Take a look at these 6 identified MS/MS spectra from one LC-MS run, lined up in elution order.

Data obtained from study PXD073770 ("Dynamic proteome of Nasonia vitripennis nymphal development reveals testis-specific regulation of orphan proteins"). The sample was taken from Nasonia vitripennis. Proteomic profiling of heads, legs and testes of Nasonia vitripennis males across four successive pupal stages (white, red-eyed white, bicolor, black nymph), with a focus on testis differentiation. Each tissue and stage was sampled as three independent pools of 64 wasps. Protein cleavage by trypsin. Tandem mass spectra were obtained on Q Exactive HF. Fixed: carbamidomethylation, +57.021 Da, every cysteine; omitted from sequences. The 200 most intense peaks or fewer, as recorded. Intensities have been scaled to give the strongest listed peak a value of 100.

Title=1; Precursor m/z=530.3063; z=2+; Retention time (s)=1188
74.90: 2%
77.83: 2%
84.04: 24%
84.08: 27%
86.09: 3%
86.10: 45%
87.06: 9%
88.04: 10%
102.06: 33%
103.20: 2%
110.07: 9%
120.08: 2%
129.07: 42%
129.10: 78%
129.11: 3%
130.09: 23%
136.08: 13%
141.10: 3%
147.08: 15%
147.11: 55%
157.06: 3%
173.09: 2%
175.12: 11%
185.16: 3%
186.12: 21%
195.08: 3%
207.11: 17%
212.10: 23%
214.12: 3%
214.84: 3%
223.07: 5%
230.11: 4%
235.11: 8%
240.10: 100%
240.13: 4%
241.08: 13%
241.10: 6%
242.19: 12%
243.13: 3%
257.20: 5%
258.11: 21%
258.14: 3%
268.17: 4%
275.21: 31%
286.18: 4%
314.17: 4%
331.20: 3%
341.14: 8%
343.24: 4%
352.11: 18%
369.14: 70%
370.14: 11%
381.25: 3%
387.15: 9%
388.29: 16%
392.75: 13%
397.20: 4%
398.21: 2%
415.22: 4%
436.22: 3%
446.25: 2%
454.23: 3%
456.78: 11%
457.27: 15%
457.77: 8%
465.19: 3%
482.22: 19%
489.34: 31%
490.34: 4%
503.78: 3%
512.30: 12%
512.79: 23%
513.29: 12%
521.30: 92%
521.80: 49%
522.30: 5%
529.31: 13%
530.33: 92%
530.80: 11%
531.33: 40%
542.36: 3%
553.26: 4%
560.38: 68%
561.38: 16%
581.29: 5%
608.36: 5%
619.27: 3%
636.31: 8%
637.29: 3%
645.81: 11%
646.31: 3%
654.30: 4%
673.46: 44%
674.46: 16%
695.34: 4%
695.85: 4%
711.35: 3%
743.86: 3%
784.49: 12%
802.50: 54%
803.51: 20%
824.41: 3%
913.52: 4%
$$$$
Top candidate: EQELATLKK (confidence 99%)
Monoisotopic mass: 1058.5972 Da; Precursor error: +0.8 ppm
Annotation: 84.04 [imm. E-H2O], 84.08 [imm. K-NH3], 86.10 [imm. L/I], 102.06 [a1], 129.10 [y1-H2O], 130.09 [y1-NH3], 147.11 [y1], 173.09 [int AT], 230.11 [a2], 240.10 [b2-H2O], 241.08 [b2-NH3], 242.19 [int LK], 243.13 [int EL], 257.20 [y2-H2O], 258.11 [b2], 268.17 [int LAT-H2O], 275.21 [y2], 286.18 [int LAT], 314.17 [int ELA], 343.24 [int TLK], 369.14 [b3-H2O], 370.14 [b3-H2O 13C], 387.15 [b3], 388.29 [y3], 392.75 [y7-H2O^2+], 415.22 [int ELAT], 456.78 [y8-H2O^2+], 457.27 [y8-NH3^2+], 457.77 [y8-NH3^2+ 13C], 482.22 [b4-H2O], 489.34 [y4], 490.34 [y4 13C], 521.30 [precursor-H2O^2+], 521.80 [precursor-H2O^2+ 13C], 522.30 [precursor-H2O^2+ 13C2], 542.36 [y5-H2O], 553.26 [b5-H2O], 560.38 [y5], 561.38 [y5 13C], 654.30 [b6-H2O], 673.46 [y6], 674.46 [y6 13C], 784.49 [y7-H2O], 802.50 [y7], 803.51 [y7 13C]

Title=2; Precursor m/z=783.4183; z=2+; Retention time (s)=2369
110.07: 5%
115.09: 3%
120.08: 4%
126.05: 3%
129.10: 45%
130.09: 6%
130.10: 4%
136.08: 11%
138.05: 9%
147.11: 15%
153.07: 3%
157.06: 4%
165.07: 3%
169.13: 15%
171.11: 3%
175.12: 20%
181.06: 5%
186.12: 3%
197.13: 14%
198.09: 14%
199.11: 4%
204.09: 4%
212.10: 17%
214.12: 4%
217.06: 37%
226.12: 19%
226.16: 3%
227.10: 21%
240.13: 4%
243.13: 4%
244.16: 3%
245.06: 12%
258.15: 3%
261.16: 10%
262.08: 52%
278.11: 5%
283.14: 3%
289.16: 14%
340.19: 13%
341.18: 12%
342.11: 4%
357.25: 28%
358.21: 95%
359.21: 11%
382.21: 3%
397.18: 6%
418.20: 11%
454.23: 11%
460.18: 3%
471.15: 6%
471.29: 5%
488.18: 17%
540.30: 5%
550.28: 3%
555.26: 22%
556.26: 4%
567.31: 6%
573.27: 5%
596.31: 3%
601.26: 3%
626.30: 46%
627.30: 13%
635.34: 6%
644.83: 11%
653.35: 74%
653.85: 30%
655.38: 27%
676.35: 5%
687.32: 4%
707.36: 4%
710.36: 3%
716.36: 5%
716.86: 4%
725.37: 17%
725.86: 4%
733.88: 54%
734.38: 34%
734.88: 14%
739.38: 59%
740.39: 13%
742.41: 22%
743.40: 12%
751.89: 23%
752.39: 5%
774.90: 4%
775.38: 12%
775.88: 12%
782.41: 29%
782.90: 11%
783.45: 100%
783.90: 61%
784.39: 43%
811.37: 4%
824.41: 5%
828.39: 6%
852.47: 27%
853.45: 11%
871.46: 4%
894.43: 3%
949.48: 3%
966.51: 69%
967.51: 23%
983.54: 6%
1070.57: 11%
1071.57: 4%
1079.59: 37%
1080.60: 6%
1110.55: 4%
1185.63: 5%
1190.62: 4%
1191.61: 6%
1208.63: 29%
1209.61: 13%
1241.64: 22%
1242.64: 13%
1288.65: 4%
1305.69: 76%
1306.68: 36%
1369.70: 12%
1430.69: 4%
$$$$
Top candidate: VPQGNSLQSPSLPNK (confidence 99%)
Monoisotopic mass: 1564.8209 Da; Precursor error: +0.7 ppm
Annotation: 129.10 [y1-H2O], 130.09 [y1-NH3], 130.10 [y1-H2O 13C], 147.11 [y1], 169.13 [a2], 197.13 [b2], 212.10 [int PN], 226.12 [int PQ], 261.16 [y2], 283.14 [int PQG], 341.18 [y3-NH3], 358.21 [y3], 359.21 [y3 13C], 382.21 [b4], 397.18 [int PQGN], 471.29 [y4], 540.30 [y5-H2O], 655.38 [y6], 676.35 [y13-H2O^2+], 725.37 [y14-NH3^2+], 725.86 [y14-NH3^2+ 13C], 733.88 [y14^2+], 734.38 [y14^2+ 13C], 734.88 [y14^2+ 13C2], 742.41 [y7], 774.90 [precursor-NH3^2+], 824.41 [b8], 852.47 [y8-H2O], 853.45 [y8-NH3], 894.43 [b9-NH3], 966.51 [y9-NH3], 967.51 [y9-NH3 13C], 983.54 [y9], 1070.57 [y10], 1190.62 [b12-H2O], 1191.61 [b12-NH3], 1208.63 [b12], 1241.64 [y12], 1242.64 [y12 13C], 1288.65 [b13-NH3], 1305.69 [b13], 1369.70 [y13]
Another precursor seems to contribute: M[Oxidation]NPEINIIAHENR/2 at m/z 783.89, with 175.12 [y1], 262.08 [b2], 289.16 [y2], 418.20 [y3], 488.18 [b4], 555.26 [y4], 601.26 [b5], 626.30 [y5], 739.38 [y6], 828.39 [b7], 1079.59 [y9]

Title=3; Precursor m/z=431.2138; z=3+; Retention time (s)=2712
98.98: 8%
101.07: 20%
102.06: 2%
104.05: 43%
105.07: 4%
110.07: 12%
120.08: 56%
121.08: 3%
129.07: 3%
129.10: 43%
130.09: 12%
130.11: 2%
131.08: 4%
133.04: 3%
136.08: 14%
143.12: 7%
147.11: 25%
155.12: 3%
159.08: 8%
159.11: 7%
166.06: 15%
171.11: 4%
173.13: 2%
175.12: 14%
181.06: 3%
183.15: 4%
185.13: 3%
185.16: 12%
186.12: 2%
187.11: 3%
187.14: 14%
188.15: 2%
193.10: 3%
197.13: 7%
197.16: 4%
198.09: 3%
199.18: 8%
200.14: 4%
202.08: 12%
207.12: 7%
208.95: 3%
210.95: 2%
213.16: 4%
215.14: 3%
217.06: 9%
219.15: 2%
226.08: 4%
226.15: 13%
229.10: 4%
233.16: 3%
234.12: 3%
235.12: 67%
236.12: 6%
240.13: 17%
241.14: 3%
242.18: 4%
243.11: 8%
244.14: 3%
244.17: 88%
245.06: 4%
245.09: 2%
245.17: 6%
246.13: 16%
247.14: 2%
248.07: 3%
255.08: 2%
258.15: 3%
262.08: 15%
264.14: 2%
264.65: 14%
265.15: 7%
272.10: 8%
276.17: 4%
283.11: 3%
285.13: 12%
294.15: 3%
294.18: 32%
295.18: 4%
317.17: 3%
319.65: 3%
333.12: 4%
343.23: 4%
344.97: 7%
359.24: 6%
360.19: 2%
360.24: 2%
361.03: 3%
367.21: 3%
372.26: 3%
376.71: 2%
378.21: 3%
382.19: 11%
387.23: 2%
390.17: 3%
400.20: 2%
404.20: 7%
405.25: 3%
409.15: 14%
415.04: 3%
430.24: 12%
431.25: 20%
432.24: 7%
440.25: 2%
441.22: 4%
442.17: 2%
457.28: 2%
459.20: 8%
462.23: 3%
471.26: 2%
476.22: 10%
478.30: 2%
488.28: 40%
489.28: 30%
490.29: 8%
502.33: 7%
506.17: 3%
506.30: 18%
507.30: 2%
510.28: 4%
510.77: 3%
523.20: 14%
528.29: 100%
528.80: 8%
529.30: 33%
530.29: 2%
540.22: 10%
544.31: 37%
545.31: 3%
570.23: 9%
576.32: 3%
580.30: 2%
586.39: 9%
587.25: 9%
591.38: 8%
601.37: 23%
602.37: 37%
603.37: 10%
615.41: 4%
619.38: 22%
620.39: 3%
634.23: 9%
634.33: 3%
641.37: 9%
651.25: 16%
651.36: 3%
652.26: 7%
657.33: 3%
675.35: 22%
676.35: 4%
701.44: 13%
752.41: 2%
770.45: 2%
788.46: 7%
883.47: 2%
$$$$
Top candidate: M[Oxidation]NFNQLPHFK (confidence 99%)
Monoisotopic mass: 1290.6179 Da; Precursor error: +1.3 ppm
Annotation: 101.07 [imm. Q], 104.05 [imm. M], 110.07 [imm. H], 120.08 [imm. F], 121.08 [imm. F 13C], 129.10 [y1-H2O], 130.09 [y1-NH3], 130.11 [y1-H2O 13C], 147.11 [y1], 198.09 [b2-CH4SO], 245.06 [b2-NH3], 262.08 [b2], 264.65 [y4^2+], 265.15 [y4^2+ 13C], 276.17 [y2-H2O], 294.18 [y2], 295.18 [y2 13C], 376.71 [y6-NH3^2+], 382.19 [int PHF], 390.17 [int FNQ], 409.15 [b3], 459.20 [b4-CH4SO], 506.17 [b4-NH3], 510.28 [y4-H2O], 523.20 [b4], 528.29 [y4], 529.30 [y4 13C], 587.25 [b5-CH4SO], 634.23 [b5-NH3], 641.37 [y5], 651.25 [b5], 652.26 [b5 13C], 752.41 [y6-NH3], 883.47 [y7]
Another precursor seems to contribute: KLYTLMSNVPK/3 at m/z 431.91, with 242.18 [b2], 244.17 [y2], 343.23 [y3], 405.25 [b3], 457.28 [y4], 506.30 [b4], 544.31 [y5], 619.38 [b5], 675.35 [y6]

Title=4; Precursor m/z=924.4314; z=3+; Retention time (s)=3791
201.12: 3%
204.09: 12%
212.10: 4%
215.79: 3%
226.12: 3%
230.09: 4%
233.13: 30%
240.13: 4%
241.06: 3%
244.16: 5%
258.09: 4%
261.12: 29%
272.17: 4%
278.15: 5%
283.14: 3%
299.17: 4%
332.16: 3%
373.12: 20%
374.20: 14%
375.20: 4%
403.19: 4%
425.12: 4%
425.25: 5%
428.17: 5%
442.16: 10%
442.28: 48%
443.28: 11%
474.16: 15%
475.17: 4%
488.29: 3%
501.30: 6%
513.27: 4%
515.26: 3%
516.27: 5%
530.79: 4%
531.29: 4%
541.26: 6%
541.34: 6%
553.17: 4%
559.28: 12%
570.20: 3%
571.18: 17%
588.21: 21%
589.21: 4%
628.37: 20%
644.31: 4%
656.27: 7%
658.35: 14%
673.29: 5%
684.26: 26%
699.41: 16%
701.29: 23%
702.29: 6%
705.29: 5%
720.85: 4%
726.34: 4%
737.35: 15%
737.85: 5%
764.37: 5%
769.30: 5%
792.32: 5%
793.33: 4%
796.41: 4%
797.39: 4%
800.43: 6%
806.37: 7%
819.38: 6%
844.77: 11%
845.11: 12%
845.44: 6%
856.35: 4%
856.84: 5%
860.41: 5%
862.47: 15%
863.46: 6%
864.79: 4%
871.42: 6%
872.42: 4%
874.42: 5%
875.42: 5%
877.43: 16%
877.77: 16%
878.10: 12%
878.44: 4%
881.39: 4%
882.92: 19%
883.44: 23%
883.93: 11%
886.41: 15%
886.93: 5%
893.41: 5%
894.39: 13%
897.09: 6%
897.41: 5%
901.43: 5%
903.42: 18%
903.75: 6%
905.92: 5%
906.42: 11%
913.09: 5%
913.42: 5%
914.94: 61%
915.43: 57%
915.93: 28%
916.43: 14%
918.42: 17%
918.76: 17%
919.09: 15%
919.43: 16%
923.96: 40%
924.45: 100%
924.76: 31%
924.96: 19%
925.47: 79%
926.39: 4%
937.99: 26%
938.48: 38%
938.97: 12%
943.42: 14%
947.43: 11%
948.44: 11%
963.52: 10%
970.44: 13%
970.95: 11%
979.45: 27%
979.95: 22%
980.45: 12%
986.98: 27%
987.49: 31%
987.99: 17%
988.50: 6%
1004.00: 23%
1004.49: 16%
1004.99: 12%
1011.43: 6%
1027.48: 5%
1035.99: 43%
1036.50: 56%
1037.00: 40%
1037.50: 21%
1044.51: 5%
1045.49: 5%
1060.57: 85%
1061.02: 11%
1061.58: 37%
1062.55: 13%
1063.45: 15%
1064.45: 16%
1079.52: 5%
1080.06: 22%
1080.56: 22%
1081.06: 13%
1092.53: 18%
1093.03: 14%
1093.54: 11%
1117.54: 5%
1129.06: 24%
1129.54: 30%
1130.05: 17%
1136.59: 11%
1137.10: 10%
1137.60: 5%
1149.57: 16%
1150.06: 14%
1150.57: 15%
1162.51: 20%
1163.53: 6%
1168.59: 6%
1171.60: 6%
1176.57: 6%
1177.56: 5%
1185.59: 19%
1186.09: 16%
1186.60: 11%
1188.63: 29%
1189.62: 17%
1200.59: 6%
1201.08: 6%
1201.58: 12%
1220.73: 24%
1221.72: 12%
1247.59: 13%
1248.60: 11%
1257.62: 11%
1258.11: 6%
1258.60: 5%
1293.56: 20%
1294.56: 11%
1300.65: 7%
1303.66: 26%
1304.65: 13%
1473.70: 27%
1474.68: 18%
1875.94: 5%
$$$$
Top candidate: CPDTNILEGPM[Oxidation]SHDQPTYASVPGIR (confidence 99%)
Monoisotopic mass: 2770.2691 Da; Precursor error: +1.2 ppm
Annotation: 226.12 [int QP], 230.09 [a2], 258.09 [b2], 373.12 [b3], 425.25 [y4-NH3], 428.17 [int PDTN], 442.28 [y4], 443.28 [y4 13C], 474.16 [b4], 475.17 [b4 13C], 530.79 [y10^2+], 531.29 [y10^2+ 13C], 541.26 [int PDTNI], 541.34 [y5], 570.20 [b5-H2O], 571.18 [b5-NH3], 588.21 [b5], 589.21 [b5 13C], 628.37 [y6], 673.29 [a6], 684.26 [b6-NH3], 699.41 [y7], 701.29 [b6], 702.29 [b6 13C], 720.85 [y13^2+], 764.37 [y14^2+], 792.32 [b14^2+], 856.35 [b15^2+], 862.47 [y8], 877.43 [y16-H2O^2+], 886.41 [y16^2+], 905.92 [y17-H2O^2+], 906.42 [y17-NH3^2+], 914.94 [y17^2+], 915.43 [y17^2+ 13C], 915.93 [y17^2+ 13C2], 916.43 [y17^2+ 13C3], 918.42 [precursor-H2O^3+], 918.76 [precursor-H2O^3+ 13C], 919.09 [precursor-H2O^3+ 13C2], 919.43 [precursor-H2O^3+ 13C3], 926.39 [b8-NH3], 943.42 [b8], 963.52 [y9], 970.44 [y18-H2O^2+], 979.45 [y18^2+], 979.95 [y18^2+ 13C], 980.45 [y18^2+ 13C2], 1027.48 [y19-NH3^2+], 1035.99 [y19^2+], 1060.57 [y10], 1061.58 [y10 13C], 1063.45 [b19-H2O^2+], 1092.53 [y20^2+], 1093.03 [y20^2+ 13C], 1093.54 [y20^2+ 13C2], 1149.57 [y21^2+], 1171.60 [y11-NH3], 1188.63 [y11], 1257.62 [y23^2+], 1258.11 [y23^2+ 13C], 1303.66 [y12], 1304.65 [y12 13C]

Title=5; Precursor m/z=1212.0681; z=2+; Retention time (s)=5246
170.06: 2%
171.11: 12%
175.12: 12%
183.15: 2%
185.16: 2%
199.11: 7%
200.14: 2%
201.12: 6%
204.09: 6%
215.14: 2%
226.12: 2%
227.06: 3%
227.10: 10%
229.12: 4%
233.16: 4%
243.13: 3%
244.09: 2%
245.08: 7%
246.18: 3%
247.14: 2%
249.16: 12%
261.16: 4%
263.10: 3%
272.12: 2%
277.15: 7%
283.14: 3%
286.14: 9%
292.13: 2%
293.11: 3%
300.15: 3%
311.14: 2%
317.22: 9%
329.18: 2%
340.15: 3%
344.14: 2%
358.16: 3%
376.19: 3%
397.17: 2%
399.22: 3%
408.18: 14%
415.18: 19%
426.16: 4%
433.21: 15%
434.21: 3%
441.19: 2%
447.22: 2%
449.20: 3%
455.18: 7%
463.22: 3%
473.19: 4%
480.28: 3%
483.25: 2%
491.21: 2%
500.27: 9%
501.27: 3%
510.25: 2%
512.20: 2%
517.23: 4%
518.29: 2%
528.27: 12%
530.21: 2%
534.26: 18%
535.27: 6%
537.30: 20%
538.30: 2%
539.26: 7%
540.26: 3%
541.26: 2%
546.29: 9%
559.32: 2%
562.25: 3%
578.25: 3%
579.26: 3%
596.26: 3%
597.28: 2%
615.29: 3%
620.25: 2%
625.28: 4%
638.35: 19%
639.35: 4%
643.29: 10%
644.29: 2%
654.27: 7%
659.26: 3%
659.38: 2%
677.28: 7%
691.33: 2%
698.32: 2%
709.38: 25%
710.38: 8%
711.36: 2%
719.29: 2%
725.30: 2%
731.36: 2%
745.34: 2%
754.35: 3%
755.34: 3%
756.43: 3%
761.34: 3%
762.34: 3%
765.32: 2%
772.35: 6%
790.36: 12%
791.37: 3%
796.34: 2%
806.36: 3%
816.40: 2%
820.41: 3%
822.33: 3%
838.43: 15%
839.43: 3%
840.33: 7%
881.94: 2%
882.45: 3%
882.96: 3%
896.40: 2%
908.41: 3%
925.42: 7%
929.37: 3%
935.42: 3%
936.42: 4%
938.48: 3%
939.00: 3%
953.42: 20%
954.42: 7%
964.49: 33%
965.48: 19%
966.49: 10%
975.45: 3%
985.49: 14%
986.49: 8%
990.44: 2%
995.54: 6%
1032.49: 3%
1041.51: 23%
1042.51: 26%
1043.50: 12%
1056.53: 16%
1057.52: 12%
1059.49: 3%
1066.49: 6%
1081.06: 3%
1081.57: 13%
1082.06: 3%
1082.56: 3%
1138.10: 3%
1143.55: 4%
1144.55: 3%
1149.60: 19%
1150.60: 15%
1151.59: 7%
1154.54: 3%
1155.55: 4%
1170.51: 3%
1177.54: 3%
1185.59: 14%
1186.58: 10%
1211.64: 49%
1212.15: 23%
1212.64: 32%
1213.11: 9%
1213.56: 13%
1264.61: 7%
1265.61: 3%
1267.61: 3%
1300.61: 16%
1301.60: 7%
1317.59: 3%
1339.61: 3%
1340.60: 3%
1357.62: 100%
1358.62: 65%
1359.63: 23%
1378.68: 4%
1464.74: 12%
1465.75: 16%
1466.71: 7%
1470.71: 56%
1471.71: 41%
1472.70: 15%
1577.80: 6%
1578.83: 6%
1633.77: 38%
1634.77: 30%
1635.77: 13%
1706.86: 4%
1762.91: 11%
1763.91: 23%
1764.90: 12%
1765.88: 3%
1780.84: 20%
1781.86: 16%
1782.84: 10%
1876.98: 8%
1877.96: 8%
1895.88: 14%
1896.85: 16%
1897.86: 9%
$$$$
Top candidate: GIEDLDFYIGDEAFEATGYAVK (confidence 99%)
Monoisotopic mass: 2422.1216 Da; Precursor error: +0.0 ppm
Annotation: 171.11 [b2], 201.12 [int DL-CO], 215.14 [int IE-CO], 227.06 [int ED-H2O], 229.12 [int DL], 243.13 [int IE], 245.08 [int ED], 246.18 [y2], 249.16 [int YI-CO], 263.10 [int DF], 277.15 [int YI], 283.14 [int FY-CO], 286.14 [int IGD], 292.13 [int GYA], 300.15 [b3], 311.14 [int FY], 317.22 [y3], 340.15 [int IED-H2O], 344.14 [int DLD], 358.16 [int IED], 376.19 [int LDF], 397.17 [b4-H2O], 415.18 [b4], 449.20 [int YIGD], 473.19 [int EDLD], 480.28 [y4], 491.21 [int DLDF], 500.27 [a5], 501.27 [a5 13C], 510.25 [b5-H2O], 528.27 [b5], 537.30 [y5], 538.30 [y5 13C], 625.28 [b6-H2O], 638.35 [y6], 639.35 [y6 13C], 643.29 [b6], 644.29 [b6 13C], 709.38 [y7], 772.35 [b7-H2O], 790.36 [b7], 820.41 [y8-H2O], 838.43 [y8], 839.43 [y8 13C], 935.42 [b8-H2O], 936.42 [b8-H2O 13C], 953.42 [b8], 954.42 [b8 13C], 985.49 [y9], 986.49 [y9 13C], 1056.53 [y10], 1066.49 [b9], 1185.59 [y11], 1300.61 [y12], 1339.61 [y13-H2O], 1357.62 [y13], 1358.62 [y13 13C], 1359.63 [y13 13C2], 1470.71 [y14], 1471.71 [y14 13C], 1633.77 [y15], 1634.77 [y15 13C], 1635.77 [y15 13C2], 1780.84 [y16], 1781.86 [y16 13C], 1895.88 [y17]

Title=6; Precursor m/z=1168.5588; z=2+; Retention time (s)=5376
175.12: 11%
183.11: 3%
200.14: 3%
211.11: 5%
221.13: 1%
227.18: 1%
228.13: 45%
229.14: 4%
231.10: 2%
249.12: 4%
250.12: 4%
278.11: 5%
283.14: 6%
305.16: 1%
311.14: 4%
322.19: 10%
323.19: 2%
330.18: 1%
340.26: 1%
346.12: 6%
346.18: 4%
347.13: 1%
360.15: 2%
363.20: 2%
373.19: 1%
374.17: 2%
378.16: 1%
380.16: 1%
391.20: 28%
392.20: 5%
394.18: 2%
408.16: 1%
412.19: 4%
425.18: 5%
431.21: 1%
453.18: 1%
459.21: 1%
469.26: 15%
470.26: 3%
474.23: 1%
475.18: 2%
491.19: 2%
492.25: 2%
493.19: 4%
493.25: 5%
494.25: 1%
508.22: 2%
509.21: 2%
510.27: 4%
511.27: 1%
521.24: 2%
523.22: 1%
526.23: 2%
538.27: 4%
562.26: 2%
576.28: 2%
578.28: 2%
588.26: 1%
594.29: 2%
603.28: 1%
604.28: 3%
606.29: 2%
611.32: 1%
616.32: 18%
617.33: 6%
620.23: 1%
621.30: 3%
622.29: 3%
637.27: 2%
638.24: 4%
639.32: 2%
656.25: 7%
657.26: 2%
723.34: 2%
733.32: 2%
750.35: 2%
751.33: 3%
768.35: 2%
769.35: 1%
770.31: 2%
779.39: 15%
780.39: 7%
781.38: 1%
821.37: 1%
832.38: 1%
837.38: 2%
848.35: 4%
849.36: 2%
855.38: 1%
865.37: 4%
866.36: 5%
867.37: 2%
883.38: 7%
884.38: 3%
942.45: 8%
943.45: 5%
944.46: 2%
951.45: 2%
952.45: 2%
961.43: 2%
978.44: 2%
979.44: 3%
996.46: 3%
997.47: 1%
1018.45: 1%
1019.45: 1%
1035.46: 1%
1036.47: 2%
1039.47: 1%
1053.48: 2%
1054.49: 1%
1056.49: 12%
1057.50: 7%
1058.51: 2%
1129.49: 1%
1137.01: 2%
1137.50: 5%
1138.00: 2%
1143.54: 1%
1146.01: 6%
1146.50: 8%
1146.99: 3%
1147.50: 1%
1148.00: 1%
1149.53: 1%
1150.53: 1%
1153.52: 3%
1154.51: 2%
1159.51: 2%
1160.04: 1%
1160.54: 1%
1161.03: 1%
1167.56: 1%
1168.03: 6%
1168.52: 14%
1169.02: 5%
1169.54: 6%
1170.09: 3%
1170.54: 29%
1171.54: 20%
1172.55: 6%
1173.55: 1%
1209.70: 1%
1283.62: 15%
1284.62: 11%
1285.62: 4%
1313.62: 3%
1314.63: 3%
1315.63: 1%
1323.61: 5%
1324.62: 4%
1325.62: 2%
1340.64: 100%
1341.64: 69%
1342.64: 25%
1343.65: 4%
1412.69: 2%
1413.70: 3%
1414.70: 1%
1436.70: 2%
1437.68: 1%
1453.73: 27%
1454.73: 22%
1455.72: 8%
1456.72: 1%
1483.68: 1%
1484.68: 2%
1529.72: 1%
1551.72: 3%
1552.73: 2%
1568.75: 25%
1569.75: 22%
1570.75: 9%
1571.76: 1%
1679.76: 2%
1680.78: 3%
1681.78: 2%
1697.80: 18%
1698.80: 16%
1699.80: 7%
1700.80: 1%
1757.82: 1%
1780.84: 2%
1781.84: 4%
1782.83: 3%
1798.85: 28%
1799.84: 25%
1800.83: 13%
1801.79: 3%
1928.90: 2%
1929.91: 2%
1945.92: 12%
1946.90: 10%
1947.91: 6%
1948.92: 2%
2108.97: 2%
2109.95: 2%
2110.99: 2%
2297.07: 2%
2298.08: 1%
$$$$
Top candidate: LNYFTEDIGLNNYYFFFR (confidence 98%)
Monoisotopic mass: 2335.0950 Da; Precursor error: +3.5 ppm
Annotation: 175.12 [y1], 200.14 [a2], 211.11 [b2-NH3], 221.13 [int FT-CO], 228.13 [b2], 229.14 [b2 13C], 231.10 [int TE], 249.12 [int FT], 250.12 [int NY-CO], 278.11 [int NY], 283.14 [int YF-CO], 305.16 [y2-NH3], 311.14 [int YF], 322.19 [y2], 323.19 [y2 13C], 346.12 [int TED], 347.13 [int TED 13C], 360.15 [int FTE-H2O], 363.20 [a3], 373.19 [b3-H2O], 374.17 [b3-NH3], 378.16 [int FTE], 391.20 [b3], 392.20 [b3 13C], 394.18 [int YFT-H2O], 412.19 [int YFT], 425.18 [int NYF], 459.21 [int TEDI], 469.26 [y3], 470.26 [y3 13C], 493.19 [int FTED], 510.27 [a4], 521.24 [b4-NH3], 526.23 [int NYFT], 538.27 [b4], 616.32 [y4], 617.33 [y4 13C], 621.30 [b5-H2O], 622.29 [b5-NH3], 750.35 [b6-H2O], 751.33 [b6-NH3], 768.35 [b6], 779.39 [y5], 780.39 [y5 13C], 855.38 [a7], 865.37 [b7-H2O], 866.36 [b7-NH3], 867.37 [b7-NH3 13C], 883.38 [b7], 884.38 [b7 13C], 942.45 [y6], 943.45 [y6 13C], 944.46 [y6 13C2], 979.44 [b8-NH3], 996.46 [b8], 997.47 [b8 13C], 1036.47 [b9-NH3], 1039.47 [y7-NH3], 1053.48 [b9], 1054.49 [b9 13C], 1056.49 [y7], 1057.50 [y7 13C], 1058.51 [y7 13C2], 1153.52 [y8-NH3], 1154.51 [y8-NH3 13C], 1160.04 [precursor-NH3^2+], 1160.54 [precursor-NH3^2+ 13C], 1170.54 [y8], 1171.54 [y8 13C], 1172.55 [y8 13C2], 1173.55 [y8 13C3], 1283.62 [y9], 1284.62 [y9 13C], 1285.62 [y9 13C2], 1323.61 [y10-NH3], 1324.62 [y10-NH3 13C], 1325.62 [y10-NH3 13C2], 1340.64 [y10], 1341.64 [y10 13C], 1342.64 [y10 13C2], 1343.65 [y10 13C3], 1436.70 [y11-NH3], 1453.73 [y11], 1454.73 [y11 13C], 1455.72 [y11 13C2], 1456.72 [y11 13C3], 1551.72 [y12-NH3], 1552.73 [y12-NH3 13C], 1568.75 [y12], 1569.75 [y12 13C], 1570.75 [y12 13C2], 1571.76 [y12 13C3], 1680.78 [y13-NH3], 1681.78 [y13-NH3 13C], 1697.80 [y13], 1698.80 [y13 13C], 1699.80 [y13 13C2], 1700.80 [y13 13C3], 1780.84 [y14-H2O], 1781.84 [y14-H2O 13C], 1782.83 [y14-H2O 13C2], 1798.85 [y14], 1799.84 [y14 13C], 1928.90 [y15-NH3], 1929.91 [y15-NH3 13C], 1945.92 [y15], 2108.97 [y16]